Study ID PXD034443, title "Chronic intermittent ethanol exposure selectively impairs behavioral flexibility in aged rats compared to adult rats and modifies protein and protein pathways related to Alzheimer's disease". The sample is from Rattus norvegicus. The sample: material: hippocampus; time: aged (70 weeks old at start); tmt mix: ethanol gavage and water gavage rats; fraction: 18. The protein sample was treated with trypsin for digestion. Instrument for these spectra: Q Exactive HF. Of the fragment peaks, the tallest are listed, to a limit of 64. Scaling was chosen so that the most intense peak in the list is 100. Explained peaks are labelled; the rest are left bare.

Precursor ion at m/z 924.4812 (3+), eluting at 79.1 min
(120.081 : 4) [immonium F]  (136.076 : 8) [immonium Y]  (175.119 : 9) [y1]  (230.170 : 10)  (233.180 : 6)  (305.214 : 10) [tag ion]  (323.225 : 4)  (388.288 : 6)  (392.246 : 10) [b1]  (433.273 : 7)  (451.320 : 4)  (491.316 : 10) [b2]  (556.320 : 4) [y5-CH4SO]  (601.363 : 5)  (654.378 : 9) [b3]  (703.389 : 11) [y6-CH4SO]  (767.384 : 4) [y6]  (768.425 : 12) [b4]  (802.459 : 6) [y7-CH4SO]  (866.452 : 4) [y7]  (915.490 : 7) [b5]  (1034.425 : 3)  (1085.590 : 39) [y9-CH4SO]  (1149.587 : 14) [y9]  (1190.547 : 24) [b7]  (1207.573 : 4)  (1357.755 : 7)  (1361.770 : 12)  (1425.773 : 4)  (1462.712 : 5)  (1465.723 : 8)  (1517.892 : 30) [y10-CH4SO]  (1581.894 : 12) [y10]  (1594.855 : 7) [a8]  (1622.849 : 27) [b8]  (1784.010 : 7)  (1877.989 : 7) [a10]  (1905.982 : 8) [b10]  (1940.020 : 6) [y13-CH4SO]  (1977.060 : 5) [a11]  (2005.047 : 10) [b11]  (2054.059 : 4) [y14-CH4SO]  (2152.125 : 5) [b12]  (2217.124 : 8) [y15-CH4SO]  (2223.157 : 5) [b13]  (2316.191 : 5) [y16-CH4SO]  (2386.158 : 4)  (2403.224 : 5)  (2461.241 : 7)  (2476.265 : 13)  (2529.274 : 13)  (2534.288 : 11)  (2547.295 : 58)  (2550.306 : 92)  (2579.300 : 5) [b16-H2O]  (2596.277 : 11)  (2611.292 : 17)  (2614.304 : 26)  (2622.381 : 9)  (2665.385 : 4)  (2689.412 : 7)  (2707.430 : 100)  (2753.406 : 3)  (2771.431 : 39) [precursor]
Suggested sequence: [TMTpro]-SVYNFC[Carbamidomethyl]DK[TMTpro]PWVFAQM[Oxidation]VR, high, 99%
Monoisotopic mass: 2770.4220 Da | Protein match: Synapsin-1 (Syn1, P09951) | Order not fixed by the main ion series: C6-D7, P9-W10, Q14-V16